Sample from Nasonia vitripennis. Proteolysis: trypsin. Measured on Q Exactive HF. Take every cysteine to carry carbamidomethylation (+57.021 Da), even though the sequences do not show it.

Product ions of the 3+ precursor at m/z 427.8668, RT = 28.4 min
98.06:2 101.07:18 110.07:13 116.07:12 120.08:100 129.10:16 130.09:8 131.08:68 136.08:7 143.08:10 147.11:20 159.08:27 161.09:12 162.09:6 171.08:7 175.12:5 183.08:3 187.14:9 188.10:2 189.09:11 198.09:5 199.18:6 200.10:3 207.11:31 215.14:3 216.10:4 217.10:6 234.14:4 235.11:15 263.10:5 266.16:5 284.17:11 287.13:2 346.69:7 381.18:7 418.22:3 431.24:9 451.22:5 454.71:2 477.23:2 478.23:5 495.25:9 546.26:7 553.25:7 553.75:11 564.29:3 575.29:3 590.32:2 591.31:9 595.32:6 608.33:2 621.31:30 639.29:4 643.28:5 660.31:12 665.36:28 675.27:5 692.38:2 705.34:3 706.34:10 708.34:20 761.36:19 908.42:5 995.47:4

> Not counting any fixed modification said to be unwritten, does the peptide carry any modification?
No, nothing to report.

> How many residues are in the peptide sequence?
Its length is 11 residues.

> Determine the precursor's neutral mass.
In daltons, 1280.579, from (m/z − 1.00728) × 3.

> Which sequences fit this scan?
SAQSFTNDFHK
Estimated probability: 0.99

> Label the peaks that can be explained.
101.07 is Imm-Q, 110.07 is Imm-H, 120.08 is Imm-F, 129.10 is y1-H2O, 130.09 is y1-NH3, 131.08 is a2, 147.11 is y1, 159.08 is b2, 188.10 is internal QS-CO, 198.09 is internal QS-H2O, 200.10 is internal AQ, 207.11 is internal SF-CO, 216.10 is internal QS, 217.10 is internal SF-H2O, 235.11 is internal SF, 263.10 is internal DF, 266.16 is y2-H2O, 284.17 is y2, 287.13 is b3, 381.18 is y6++, 431.24 is y3, 454.71 is y7++, 546.26 is y4, 553.25 is y9-H2O++, 553.75 is y9-NH3++, 643.28 is y5-NH3, 660.31 is y5, 761.36 is y6, 908.42 is y7

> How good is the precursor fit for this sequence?
Referenced to the computed m/z of 427.8668, the error is 0.0 ppm.

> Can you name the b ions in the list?
b2 and b3.

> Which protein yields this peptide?
Serpin domain-containing protein (A0A7M7QY50), residues 16 to 26 (shared; other genes: 4).

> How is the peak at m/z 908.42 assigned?
The m/z 908.42 peak is y7, meaning the last 7 residues (FTNDFHK), charge 1+.